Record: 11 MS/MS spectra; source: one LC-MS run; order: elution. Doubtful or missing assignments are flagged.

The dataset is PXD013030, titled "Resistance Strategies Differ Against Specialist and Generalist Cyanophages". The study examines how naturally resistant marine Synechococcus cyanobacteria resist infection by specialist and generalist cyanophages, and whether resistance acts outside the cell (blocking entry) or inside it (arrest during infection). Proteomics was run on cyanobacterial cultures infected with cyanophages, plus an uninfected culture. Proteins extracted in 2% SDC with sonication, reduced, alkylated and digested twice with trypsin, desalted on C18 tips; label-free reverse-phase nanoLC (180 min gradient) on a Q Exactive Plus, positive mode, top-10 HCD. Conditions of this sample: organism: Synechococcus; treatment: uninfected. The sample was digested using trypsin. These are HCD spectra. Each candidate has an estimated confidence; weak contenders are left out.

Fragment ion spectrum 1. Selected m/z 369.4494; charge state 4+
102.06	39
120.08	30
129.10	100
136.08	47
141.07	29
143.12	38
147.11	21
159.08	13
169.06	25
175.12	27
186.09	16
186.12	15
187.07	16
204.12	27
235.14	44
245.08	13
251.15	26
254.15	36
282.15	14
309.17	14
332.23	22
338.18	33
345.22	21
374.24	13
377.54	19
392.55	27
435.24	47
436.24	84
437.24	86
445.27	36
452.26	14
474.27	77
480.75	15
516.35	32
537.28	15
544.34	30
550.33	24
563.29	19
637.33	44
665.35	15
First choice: unidentified
Precursor neutral mass: 1473.768 Da

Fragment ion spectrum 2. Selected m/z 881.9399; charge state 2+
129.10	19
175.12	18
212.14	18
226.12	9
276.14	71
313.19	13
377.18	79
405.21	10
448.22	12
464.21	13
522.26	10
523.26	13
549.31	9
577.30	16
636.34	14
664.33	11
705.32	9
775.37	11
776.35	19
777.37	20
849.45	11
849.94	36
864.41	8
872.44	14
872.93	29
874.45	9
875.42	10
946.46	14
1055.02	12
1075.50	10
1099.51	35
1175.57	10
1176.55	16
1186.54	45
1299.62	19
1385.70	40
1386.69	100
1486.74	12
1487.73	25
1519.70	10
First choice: M(ox)KTPLTEAVAAADSQ(deam)GR
ID confidence: probable, 85%
Precursor mass error: +4.8 ppm | Precursor neutral mass: 1761.865 Da | Order not fixed by the main ion series: M1-K2, P4-L5, A11-D13, S14-G16
Matched peaks: 175.12 y1; 212.14 b2-64; 276.14 b2; 313.19 b3-64; 377.18 b3; 448.22 y4; 705.32 y7; 776.35 y8; 849.94 precursor-64^2+; 872.93 precursor-18^2+; 875.42 y9; 946.46 y10; 1075.50 y11; 1176.55 y12; 1386.69 y14; 1487.73 y15

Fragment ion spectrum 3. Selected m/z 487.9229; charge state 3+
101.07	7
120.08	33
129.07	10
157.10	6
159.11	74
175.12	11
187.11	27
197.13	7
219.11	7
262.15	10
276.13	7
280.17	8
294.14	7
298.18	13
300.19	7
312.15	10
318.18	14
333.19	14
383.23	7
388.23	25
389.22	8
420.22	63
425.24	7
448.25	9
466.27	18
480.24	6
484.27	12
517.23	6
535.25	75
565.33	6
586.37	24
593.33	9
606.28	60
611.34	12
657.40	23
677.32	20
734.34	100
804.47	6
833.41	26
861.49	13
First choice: SVITT(fo)VVGAADSASR
ID confidence: uncertain, 60%
Competing matches: SVIT(fo)TVVGAADSASR - outside chance, 10%
Same sequence; the site is what is uncertain.
Precursor neutral mass: 1460.747 Da
Matched peaks, assuming the first: 101.07 int GA-28; 129.07 int GA; 157.10 int VG; 159.11 a2; 175.12 y1; 187.11 b2; 262.15 y2; 300.19 b3; 333.19 y3; 383.23 b4-18; 420.22 y4; 517.23 y5-18; 535.25 y5; 606.28 y6; 611.34 b6-18; 677.32 y7; 734.34 y8; 833.41 y9

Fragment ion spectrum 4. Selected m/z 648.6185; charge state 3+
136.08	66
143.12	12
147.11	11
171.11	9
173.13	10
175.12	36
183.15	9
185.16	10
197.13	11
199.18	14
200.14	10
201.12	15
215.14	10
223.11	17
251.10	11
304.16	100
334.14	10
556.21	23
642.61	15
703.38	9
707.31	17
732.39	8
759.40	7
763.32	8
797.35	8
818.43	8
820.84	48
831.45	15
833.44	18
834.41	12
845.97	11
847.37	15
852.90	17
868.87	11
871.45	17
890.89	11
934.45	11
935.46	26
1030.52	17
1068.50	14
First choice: YSTYAMLAGDTSILDER + a calcium ion in place of two protons (+37.947 Da) (site open)
ID confidence: uncertain, 40%
Precursor neutral mass: 1942.834 Da
Matched peaks: 136.08 Y immonium; 173.13 int SI-28; 175.12 y1; 201.12 int SI; 223.11 a2; 251.10 b2; 304.16 y2; 334.14 b3-18; 642.61 precursor-18^3+; 732.39 y6; 833.44 y7; 847.37 y15^2+; 890.89 y16^2+

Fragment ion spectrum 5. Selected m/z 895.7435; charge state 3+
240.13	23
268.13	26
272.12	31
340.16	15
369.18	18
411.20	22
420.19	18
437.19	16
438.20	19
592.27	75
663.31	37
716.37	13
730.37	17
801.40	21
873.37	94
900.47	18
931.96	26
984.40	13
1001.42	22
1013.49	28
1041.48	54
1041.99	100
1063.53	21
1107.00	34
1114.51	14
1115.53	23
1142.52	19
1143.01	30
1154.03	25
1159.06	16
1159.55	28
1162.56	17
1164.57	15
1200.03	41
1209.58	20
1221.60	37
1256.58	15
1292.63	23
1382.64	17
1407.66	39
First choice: TAIDAMGTAEGFHGYGPEQGYGWLR with an M+1 precursor
ID confidence: probable, 90%
Precursor neutral mass: 2684.209 Da (M+1 peak) | Order not fixed by the main ion series: T1-A2, G7-H13, G16-R25
Matched peaks: 663.31 y11^2+; 1041.48 y19^2+; 1107.00 y20^2+; 1142.52 y21^2+; 1143.01 y21^2+ isotope; 1162.56 y10; 1200.03 y22^2+; 1256.58 y23^2+; 1382.64 y12

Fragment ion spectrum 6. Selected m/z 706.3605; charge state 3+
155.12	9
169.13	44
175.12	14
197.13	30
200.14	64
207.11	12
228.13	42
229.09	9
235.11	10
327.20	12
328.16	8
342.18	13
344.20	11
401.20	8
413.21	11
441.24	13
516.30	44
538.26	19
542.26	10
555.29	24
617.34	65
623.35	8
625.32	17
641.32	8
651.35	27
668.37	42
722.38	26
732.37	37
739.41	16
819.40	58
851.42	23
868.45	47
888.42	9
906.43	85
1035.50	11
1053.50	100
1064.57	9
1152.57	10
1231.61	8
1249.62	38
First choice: (cam)-GIVNNLAEPVFSSDTPMIR
ID confidence: uncertain, 45%
Precursor neutral mass: 2116.060 Da
Matched peaks: 169.13 int PV-28; 175.12 y1; 197.13 int PV; 200.14 a2; 207.11 int FS-28; 228.13 b2; 229.09 int NN; 235.11 int FS; 327.20 b3; 328.16 int VNN; 342.18 int NNL; 344.20 int PVF; 401.20 y7-18^2+; 413.21 int NNLA; 441.24 b4; 516.30 y4; 538.26 b5-17; 555.29 b5; 617.34 y5; 625.32 y11^2+; 651.35 b6-17; 668.37 b6; 722.38 b7-17; 732.37 y6; 739.41 b7; 819.40 y7; 851.42 b8-17; 868.45 b8; 888.42 y8-18; 906.43 y8; 1035.50 y9-18; 1053.50 y9; 1064.57 b10; 1152.57 y10; 1231.61 y11-18; 1249.62 y11

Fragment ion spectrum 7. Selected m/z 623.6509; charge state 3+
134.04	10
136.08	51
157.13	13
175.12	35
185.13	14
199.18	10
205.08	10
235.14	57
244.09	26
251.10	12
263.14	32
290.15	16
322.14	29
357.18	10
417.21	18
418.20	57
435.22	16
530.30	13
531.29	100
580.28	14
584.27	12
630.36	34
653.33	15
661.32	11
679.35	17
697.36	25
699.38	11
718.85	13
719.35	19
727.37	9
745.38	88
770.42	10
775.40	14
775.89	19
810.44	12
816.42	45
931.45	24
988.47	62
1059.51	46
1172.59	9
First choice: YVSYALLAGDAS(fo)VLQDR
ID confidence: probable, 90%
Precursor mass error: -0.4 ppm | Precursor neutral mass: 1867.931 Da | Order not fixed by the main ion series: Y1-V2, S3-A5
Matched peaks: 136.08 Y immonium; 157.13 int AL-28; 175.12 y1; 185.13 int AL; 235.14 a2; 244.09 int QD; 251.10 int SY; 263.14 b2; 290.15 y2; 322.14 int SYA; 357.18 int LQD; 418.20 y3; 435.22 int SYAL; 531.29 y4; 584.27 b5; 630.36 y5; 679.35 b6-18; 697.36 b6; 727.37 y6-18; 745.38 y6; 810.44 b7; 816.42 y7; 931.45 y8; 988.47 y9; 1059.51 y10; 1172.59 y11

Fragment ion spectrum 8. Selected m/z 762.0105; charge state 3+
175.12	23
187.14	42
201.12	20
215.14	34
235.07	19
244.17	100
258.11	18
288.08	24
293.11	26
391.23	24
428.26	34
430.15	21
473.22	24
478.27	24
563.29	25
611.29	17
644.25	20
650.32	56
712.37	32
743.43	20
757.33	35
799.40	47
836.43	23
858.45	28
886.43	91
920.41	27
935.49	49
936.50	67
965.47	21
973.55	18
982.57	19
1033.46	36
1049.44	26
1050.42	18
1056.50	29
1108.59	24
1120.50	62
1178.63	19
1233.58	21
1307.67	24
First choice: AADGDVDLYELSM(ox)SSSFSFPK with an M+2 precursor
ID confidence: secure, 99%
Precursor neutral mass: 2283.010 Da (M+2 peak) | Order not fixed by the main ion series: A1-D3, G4-D5, V6-D7, Y9-E10, S16-F17, P20-K21
Matched peaks: 201.12 int LS; 235.07 int SM(ox); 244.17 y2; 258.11 b3; 288.08 int DGD; 293.11 int YE; 391.23 y3; 430.15 b5; 478.27 y4; 644.25 b7; 712.37 y6; 757.33 b8; 799.40 y7; 886.43 y8; 1033.46 y9; 1049.44 b10; 1056.50 y10-64; 1120.50 y10; 1233.58 y11

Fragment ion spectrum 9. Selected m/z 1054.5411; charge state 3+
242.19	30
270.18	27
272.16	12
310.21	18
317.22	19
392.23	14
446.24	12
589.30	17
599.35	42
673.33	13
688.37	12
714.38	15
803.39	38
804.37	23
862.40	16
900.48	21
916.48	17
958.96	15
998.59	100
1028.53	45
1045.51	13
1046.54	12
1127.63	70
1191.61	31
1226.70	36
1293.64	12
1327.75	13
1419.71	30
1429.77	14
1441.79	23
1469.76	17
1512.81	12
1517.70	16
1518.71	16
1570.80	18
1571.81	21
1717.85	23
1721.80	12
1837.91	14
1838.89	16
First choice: LTLPMSGTGSAAM(ox)EATLANTVEPGDTVLVAVK with an M+1 precursor
ID confidence: outside chance, 30%
Competing matches: LTLPM(ox)SGTGSAAMEATLANTVEPGDTVLVAVK with an M+1 precursor - outside chance, 25%
Same sequence; the site is what is uncertain.
Precursor neutral mass: 3160.601 Da (M+1 peak)
Matched peaks, assuming the first: 270.18 int VAV; 310.21 b3-18; 317.22 y3; 998.59 y10; 1028.53 y20-18^2+; 1127.63 y11; 1226.70 y12; 1327.75 y13; 1441.79 y14; 1512.81 y15; 1517.70 b16-18; 1518.71 b16-18 isotope

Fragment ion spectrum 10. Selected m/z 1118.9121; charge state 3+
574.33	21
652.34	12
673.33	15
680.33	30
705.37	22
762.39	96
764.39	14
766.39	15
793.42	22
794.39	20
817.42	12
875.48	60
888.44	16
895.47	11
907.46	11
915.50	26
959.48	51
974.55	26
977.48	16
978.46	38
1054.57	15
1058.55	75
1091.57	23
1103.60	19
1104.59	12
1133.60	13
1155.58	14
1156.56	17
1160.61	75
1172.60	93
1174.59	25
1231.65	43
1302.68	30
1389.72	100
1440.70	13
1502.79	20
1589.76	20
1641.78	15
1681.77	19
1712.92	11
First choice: VPYIQTDAAVNPGNSGGPLISAAGEVIGMNTAIR with an M+1 precursor
ID confidence: secure, 99%
Precursor neutral mass: 3353.714 Da (M+1 peak) | Order not fixed by the main ion series: V1-D7, P12-N14, S15-G17, P18-L19, G24-E25, N30-R34
Matched peaks: 574.33 y5; 705.37 y6; 762.39 y7; 817.42 b7; 875.48 y8; 888.44 b8; 959.48 b9; 974.55 y9; 1058.55 b10; 1091.57 y23^2+; 1155.58 b11-17; 1160.61 y11; 1172.60 b11; 1231.65 y12; 1302.68 y13; 1389.72 y14; 1440.70 b14; 1502.79 y15; 1641.78 b17; 1712.92 y17

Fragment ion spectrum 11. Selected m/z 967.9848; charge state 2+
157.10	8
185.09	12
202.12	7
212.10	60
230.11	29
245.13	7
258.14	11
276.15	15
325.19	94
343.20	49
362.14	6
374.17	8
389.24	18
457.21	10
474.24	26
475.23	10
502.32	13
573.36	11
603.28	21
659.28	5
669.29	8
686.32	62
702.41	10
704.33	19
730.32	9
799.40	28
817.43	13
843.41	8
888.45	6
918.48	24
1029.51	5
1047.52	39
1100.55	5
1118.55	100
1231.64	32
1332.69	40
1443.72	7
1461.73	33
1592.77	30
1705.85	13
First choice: (cam)-ATLMETIAETDEALIEK
ID confidence: favoured, 75%
Precursor neutral mass: 1933.955 Da
Matched peaks: 202.12 a2; 212.10 b2-18; 230.11 b2; 245.13 int LM; 258.14 y2-18; 276.15 y2; 325.19 b3-18; 343.20 b3; 362.14 int MET; 374.17 int LME; 389.24 y3; 474.24 b4; 502.32 y4; 573.36 y5; 603.28 b5; 686.32 b6-18; 702.41 y6; 704.33 b6; 799.40 b7-18; 888.45 b8; 918.48 y8; 1029.51 y9-18; 1047.52 y9; 1231.64 y11; 1332.69 y12; 1443.72 y13-18; 1461.73 y13; 1592.77 y14; 1705.85 y15